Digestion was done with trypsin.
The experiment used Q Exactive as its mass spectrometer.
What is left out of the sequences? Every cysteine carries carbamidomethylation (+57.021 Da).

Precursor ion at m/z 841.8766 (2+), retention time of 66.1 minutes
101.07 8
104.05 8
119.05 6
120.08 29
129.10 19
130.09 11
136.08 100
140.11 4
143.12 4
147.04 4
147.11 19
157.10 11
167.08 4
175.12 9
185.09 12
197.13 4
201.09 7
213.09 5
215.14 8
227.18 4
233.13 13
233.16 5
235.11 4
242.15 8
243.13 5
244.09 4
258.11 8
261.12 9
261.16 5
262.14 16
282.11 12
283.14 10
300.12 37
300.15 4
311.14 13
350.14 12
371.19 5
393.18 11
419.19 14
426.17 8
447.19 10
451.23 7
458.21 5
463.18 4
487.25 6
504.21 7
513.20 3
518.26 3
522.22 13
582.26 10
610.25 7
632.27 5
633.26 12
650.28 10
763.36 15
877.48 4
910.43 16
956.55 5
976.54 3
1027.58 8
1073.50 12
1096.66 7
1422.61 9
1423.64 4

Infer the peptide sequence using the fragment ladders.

Precursor m/z 841.8766 at 2+ works out to 1681.739 Da neutral mass.

y series | from C-terminus | start H2O + H+ (19.018):
y1 147.11: +128.09 = K
y2 262.14: +115.03 = D
y3 393.18: +131.04 = M
y4 522.22: +129.04 = E
y5 650.28: +128.06 = Q
y6 763.36: +113.08 = L/I
y7 910.43: +147.07 = F
y8 1073.50: +163.07 = Y
Remaining mass between the last y ion and MH+: 609.25 = a gap, left open

Series: b; read from: N-terminus; start: a proton (1.007):
b2 261.12: +260.11 = a gap, perhaps L/I + M(+15.99), or P + Y
b4 463.18: +202.06 = a gap, perhaps A + M, or D + S
b5 610.25: +147.07 = F

From these steps alone: [260.11 Da][202.06 Da]FYFLQEMDK. Read L as L or I.

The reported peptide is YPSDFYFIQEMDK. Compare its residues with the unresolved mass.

Gap 260.11 -> YP (260.116)
Gap 202.06 -> SD (202.059)
Its calculated mass is 1681.733 Da, and the precursor gives 1681.739.

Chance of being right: 99%
Matched peaks:
mz,ion
101.07,immonium Q
104.05,immonium M
120.08,immonium F
129.10,y1-H2O
130.09,y1-NH3
136.08,immonium Y
147.11,y1
157.10,internal-PS-CO
167.08,internal-PS-H2O
185.09,internal-PS
233.13,a2
233.16,internal-FI-CO
242.15,internal-IQ
258.11,internal-QE
261.12,b2
261.16,internal-FI
262.14,y2
282.11,internal-PSD-H2O
283.14,internal-FY-CO
300.12,internal-PSD
311.14,internal-FY
350.14,internal-SDF
371.19,internal-IQE
393.18,y3
426.17,internal-DFY
447.19,internal-PSDF
458.21,internal-FYF
463.18,b4
504.21,y4-H2O
513.20,internal-SDFY
518.26,internal-FIQE
522.22,y4
582.26,a5
610.25,b5
632.27,y5-H2O
633.26,y5-NH3
650.28,y5
763.36,y6
910.43,y7
1073.50,y8
1422.61,y11